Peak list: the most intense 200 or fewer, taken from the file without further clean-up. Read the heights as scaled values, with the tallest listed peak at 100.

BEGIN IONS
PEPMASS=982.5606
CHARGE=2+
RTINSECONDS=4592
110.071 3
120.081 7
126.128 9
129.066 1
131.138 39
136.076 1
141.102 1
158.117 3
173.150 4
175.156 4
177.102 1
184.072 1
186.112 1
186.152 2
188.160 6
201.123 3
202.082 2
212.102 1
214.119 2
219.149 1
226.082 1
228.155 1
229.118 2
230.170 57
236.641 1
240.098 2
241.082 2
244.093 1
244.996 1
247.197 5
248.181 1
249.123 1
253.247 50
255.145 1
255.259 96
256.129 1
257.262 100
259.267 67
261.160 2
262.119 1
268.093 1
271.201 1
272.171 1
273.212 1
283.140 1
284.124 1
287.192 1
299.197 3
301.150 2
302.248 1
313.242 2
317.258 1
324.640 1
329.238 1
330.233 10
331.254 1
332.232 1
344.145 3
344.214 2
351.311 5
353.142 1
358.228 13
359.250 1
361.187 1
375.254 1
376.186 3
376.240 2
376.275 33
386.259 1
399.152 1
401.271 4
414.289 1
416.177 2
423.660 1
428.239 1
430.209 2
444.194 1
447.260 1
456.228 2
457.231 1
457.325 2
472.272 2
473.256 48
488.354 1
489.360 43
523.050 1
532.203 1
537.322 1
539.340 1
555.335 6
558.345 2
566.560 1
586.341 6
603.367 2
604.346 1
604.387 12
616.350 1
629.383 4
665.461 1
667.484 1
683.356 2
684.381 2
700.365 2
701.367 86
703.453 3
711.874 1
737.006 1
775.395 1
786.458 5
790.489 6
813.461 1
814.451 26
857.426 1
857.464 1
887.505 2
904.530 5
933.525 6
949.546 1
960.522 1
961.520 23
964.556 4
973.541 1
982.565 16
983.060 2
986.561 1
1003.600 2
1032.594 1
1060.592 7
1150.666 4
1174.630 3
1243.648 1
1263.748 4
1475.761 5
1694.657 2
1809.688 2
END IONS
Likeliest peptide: [TMT6plex]-QDLDLFVNSVDLK[TMT6plex] (confidence 50%) or [TMT6plex]-QDLDIFVNSVDIK[TMT6plex] (confidence 50%)
The sequence fits with Ile and with Leu.
Precursor neutral mass: 1963.107 Da
Marked peaks, assuming the first: y1 (376.275); y2 (489.360); y3 (604.387); y4 (703.453); y5 (790.489); y6 (904.530); y7 (1003.600); y8 (1150.666); y9 (1263.748); b1 (358.228); b2 (473.256); b3 (586.341); b4 (701.367); b5 (814.451); b6 (961.520); b7 (1060.592); b8 (1174.630); b11 (1475.761); y1-NH3 (359.250); y6-NH3 (887.505); b2-NH3 (456.228); b4-H2O (683.356); b9-H2O (1243.648); a1 (330.233); a3 (558.345); a5 (786.458); a6 (933.525); a7 (1032.594); precursor++ (982.565); internal NS-H2O (184.072); internal DL-CO (201.123); internal NS (202.082); internal VN (214.119); internal DL (229.118); internal LF (261.160); internal VNS-H2O (283.140); internal VNS (301.150); internal DLD (344.145); internal FVN (361.187); internal DLF (376.186); internal NSVD (416.177); internal DLDL (457.231); imm F (120.081); tag ion (230.170); tag reporter (126.128); tag reporter (131.138); precursor++ isotope (983.060)

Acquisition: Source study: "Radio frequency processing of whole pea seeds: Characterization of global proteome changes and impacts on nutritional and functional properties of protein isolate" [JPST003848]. The specimen is from Lathyrus oleraceus subsp. oleraceus. Experimental condition: material: seed protein isolate. Peptides were generated by digestion with trypsin. Mass spectrometer: Q Exactive.